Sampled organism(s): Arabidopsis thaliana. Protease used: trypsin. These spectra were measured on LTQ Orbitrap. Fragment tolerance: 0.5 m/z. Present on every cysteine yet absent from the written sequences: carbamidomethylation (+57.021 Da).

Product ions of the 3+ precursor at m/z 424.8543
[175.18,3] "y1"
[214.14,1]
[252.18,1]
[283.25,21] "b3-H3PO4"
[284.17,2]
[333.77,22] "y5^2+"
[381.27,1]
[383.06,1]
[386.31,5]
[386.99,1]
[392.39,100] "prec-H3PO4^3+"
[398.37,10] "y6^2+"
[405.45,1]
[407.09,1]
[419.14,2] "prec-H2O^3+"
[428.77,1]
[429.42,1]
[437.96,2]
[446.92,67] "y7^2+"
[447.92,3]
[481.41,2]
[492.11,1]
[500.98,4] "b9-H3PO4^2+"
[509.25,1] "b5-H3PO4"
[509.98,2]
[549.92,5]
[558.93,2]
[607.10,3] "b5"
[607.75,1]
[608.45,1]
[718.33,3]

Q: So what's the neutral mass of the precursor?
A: From (m/z − 1.00728) × 3 we get 1271.541 Da.

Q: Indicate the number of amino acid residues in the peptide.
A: 10 amino acid residues.

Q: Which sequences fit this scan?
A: RGS[+79.9663]PEYGRDR - secure, 99%